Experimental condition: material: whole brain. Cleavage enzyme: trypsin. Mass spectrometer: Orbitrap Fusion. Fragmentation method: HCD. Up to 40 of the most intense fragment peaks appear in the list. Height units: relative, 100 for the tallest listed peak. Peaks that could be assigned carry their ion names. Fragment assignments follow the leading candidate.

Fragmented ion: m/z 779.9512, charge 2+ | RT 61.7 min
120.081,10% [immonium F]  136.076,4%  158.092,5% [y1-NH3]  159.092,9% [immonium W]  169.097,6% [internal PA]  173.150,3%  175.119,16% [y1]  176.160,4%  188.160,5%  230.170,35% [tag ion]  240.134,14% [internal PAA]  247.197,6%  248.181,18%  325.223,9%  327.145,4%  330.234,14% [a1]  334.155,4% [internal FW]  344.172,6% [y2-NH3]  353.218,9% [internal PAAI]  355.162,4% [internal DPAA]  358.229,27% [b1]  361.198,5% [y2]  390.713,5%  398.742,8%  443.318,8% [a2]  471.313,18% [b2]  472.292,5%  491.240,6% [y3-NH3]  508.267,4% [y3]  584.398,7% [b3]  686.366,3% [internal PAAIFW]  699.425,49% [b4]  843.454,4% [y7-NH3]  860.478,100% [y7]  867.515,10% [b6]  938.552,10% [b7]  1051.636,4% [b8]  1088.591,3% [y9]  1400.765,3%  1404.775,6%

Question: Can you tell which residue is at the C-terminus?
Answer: R = arginine.

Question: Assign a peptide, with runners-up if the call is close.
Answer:
- [+229.1629]-QLLDPAAIFWR [very strong]

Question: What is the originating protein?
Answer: Olfactory marker protein (Omp, P08523), residues 98 to 108.

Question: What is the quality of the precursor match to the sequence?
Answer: Compared with the calculated m/z (779.9508), the error amounts to +0.5 ppm.

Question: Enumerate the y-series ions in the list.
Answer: y1, y2, y3, y7 and y9.

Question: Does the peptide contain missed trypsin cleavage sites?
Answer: No, none.